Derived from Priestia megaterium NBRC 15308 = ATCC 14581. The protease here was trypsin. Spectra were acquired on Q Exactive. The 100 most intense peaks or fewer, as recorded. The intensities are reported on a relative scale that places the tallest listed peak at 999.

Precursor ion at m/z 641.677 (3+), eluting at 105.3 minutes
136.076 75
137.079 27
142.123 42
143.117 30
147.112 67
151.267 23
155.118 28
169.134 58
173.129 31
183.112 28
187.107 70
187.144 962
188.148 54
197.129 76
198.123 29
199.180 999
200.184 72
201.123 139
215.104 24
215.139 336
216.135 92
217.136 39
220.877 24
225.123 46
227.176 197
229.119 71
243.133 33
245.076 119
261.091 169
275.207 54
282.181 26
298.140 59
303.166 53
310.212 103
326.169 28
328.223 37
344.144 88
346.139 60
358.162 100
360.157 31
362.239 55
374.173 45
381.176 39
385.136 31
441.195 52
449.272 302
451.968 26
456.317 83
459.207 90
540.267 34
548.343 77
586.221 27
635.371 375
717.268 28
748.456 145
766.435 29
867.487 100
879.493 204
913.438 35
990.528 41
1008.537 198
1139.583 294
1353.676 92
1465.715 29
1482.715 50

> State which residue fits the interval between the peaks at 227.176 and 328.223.
The interval measures 101.047 and matches threonine (T), residue mass 101.048.

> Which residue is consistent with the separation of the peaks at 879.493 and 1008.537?
The separation is 129.044, consistent with glutamate (E) at residue mass 129.043.

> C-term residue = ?
K, lysine.

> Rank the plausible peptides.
{"IITIEDVMEMLSVSSKK": "99%"}

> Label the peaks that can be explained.
y1 = 147.112, internal-LS-CO = 173.129, internal-LS-H2O = 183.112, internal-SV = 187.107, internal-IT-CO = 187.144, internal-IT-CO isotope = 188.148, internal-IT-H2O = 197.129, a2 = 199.180, a2 isotope = 200.184, internal-LS = 201.123, internal-DV = 215.104, internal-IT = 215.139, y4-H2O++ = 216.135, internal-IE-H2O = 225.123, b2 = 227.176, internal-IE = 243.133, internal-ED = 245.076, internal-ME = 261.091, y2 = 275.207, internal-SSK = 303.166, b3-H2O = 310.212, b3 = 328.223, internal-EDV = 344.144, internal-IED = 358.162, internal-VME = 360.157, y3 = 362.239, internal-EML = 374.173, y4 = 449.272, internal-TIED = 459.207, y5 = 548.343, y6 = 635.371, y7 = 748.456, b7-H2O = 766.435, y8 = 879.493, y9-H2O = 990.528, y9 = 1008.537, y10 = 1139.583, y12 = 1353.676, y13 = 1482.715

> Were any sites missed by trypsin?
Yes; the enzyme missed 1, after K16.

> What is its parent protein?
DNA binding, excisionase family domain protein (BG04_5924, A0A0B6B0J0), residues 8 to 24.